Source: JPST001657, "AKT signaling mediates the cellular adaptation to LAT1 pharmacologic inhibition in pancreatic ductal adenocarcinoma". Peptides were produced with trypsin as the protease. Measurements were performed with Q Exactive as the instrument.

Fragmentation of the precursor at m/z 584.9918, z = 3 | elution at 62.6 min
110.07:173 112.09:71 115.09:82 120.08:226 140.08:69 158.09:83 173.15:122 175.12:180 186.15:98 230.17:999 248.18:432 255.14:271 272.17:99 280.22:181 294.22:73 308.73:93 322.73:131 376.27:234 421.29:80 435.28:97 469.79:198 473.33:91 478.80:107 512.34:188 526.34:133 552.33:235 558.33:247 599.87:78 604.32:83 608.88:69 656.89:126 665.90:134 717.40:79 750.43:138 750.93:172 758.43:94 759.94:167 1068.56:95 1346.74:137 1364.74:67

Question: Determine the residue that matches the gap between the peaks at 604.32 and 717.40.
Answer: It works out to 113.08, which fits leucine or isoleucine (L/I) (residue mass 113.08).

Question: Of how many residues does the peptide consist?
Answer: 11 residues in total.

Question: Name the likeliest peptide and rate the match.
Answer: [+229.1629]-K[+229.1629]GPQS[+79.9663]LFNAPR
P(correct): 99%
Runners-up: none

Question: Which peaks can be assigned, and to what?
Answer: immonium R-NH3 at 112.09, immonium F at 120.08, y1-NH3 at 158.09, y1 at 175.12, cleaved tag at 230.17, y2-NH3 at 255.14, y2 at 272.17, b1++ at 294.22, b2++ at 322.73, b4++ at 435.28, b5-H3PO4++ at 469.79, b6-H3PO4++ at 526.34, parent-H3PO4+++ at 552.33, b7-H3PO4++ at 599.87, y5 at 604.32, b8-H3PO4++ at 656.89, y6 at 717.40, y10-H3PO4 at 1068.56